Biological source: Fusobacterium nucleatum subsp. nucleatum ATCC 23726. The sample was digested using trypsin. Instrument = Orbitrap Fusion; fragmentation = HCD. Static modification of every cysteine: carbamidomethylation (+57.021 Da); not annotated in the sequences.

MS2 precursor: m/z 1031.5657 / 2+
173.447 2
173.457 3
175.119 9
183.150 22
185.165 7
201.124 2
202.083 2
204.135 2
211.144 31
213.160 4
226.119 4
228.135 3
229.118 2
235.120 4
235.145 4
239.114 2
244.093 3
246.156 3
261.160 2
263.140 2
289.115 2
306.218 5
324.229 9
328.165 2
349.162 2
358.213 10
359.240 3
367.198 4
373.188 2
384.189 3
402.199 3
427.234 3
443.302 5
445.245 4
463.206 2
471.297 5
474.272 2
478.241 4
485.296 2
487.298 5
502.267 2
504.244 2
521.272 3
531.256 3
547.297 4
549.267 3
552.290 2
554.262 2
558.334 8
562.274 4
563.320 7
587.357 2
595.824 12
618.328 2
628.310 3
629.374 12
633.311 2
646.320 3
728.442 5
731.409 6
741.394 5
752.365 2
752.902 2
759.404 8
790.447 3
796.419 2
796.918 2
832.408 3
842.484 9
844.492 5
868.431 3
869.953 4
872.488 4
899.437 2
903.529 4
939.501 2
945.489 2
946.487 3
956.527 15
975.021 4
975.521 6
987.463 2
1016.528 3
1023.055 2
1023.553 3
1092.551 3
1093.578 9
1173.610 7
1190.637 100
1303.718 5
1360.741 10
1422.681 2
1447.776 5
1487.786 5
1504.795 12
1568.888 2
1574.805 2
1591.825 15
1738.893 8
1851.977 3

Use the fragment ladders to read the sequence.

For precursor m/z 1031.5657 and charge 2+: neutral mass 2061.117 Da.

y ions in order from the C-terminus, measured from water plus a proton (19.018):
y1 175.119: +156.101 = R
y2 246.156: +71.037 = A
y3 359.240: +113.084 = L/I
y4 487.298: +128.058 = Q
y6 629.374: +142.076 = perhaps A + A
y7 728.442: +99.068 = V
y8 842.484: +114.042 = N
y9 956.527: +114.043 = N
y10 1093.578: +137.051 = H
y11 1190.637: +97.059 = P
y12 1303.718: +113.081 = L/I
y13 1360.741: +57.023 = G
y14 1447.776: +87.035 = S
y16 1591.825: +144.049 = possibly G + S
y17 1738.893: +147.068 = F
y18 1851.977: +113.084 = L/I
Subtracting the last y ion from MH+: 210.15 = possibly L/I + P

b series, N-terminal end first, starting from the mass of a proton (1.007):
b2 211.144: +210.137 = possibly L/I + P
b3 324.229: +113.085 = L/I
b4 471.297: +147.068 = F
b5 558.334: +87.037 = S
b(n) 759.404: +201.070 = possibly N + S
b(n) 872.488: +113.084 = L/I
b(n) 1504.795: +632.307 = an open gap

From b 558.334, y 1447.776 and the neutral mass: 57.02 = G
From b 1504.795, y 629.374 and the neutral mass: 71.04 = A
From b 1504.795, y 487.298 and the neutral mass: 71.04 = A

From these steps alone: [210.137]LFSGSGLPHNNVAAQLAR. I and L are not distinguished.

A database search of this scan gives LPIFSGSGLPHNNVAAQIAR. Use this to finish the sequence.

210.137 Da is LP, whose residues add up to 210.137.
The whole peptide comes to 2061.112 Da, against 2061.117 measured.

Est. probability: 99%
Ions assigned: y1 175.119, a2 183.150, GSG internal 202.083, b2 211.144, PH internal 235.120, y2 246.156, IF internal 261.160, SGSG internal 289.115, b3-H2O 306.218, b3 324.229, PHN internal 349.162, PIF internal 358.213, y3 359.240, a4 443.302, PIFS internal 445.245, PHNN internal 463.206, b4 471.297, y4 487.298, PIFSG internal 502.267, y10++ 547.297, b5 558.334, PHNNV internal 562.274, y11++ 595.824, y6 629.374, PHNNVA internal 633.311, y7 728.442, a8 731.409, b8-H2O 741.394, b15++ 752.902, b8 759.404, y16++ 796.419, y16++ M+1 796.918, y8 842.484, a9 844.492, y17++ 869.953, b9 872.488, y9-NH3 939.501, y9 956.527, y19++ 975.021, y19++ M+1 975.521, precursor-NH3++ 1023.055, precursor-NH3++ M+1 1023.553, y10 1093.578, y11-NH3 1173.610, y11 1190.637, y12 1303.718, y13 1360.741, y14 1447.776, b15 1504.795, y16-NH3 1574.805, y16 1591.825, y17 1738.893, y18 1851.977